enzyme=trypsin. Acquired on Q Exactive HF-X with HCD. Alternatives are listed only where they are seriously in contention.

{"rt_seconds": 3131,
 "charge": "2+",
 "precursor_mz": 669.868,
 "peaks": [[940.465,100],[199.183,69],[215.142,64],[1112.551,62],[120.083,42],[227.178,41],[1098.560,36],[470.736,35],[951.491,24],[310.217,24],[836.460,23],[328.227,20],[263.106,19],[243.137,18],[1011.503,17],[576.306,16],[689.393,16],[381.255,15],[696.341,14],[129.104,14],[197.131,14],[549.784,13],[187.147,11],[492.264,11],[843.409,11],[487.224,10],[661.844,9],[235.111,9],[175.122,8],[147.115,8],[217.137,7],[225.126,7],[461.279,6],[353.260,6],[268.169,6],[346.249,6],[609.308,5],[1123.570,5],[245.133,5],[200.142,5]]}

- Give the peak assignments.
  120.083 = immonium F | 175.122 = y1 | 187.147 = int(IT-28) | 197.131 = int(IT-18) | 199.183 = a2 | 215.142 = int(IT) | 217.137 = int(PF-28) | 227.178 = b2 | 235.111 = int(FS) | 245.133 = int(PF) | 310.217 = b3-18 | 328.227 = b3 | 381.255 = b4-18 | 470.736 = y8^2 | 609.308 = y5 | 696.341 = y6 | 843.409 = y7 | 940.465 = y8 | 1011.503 = y9 | 1112.551 = y10

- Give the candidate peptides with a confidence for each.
  IITAPFSSEAFR
Assignment confidence: 99%
Next best: none found

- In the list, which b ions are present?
  b2 and b3.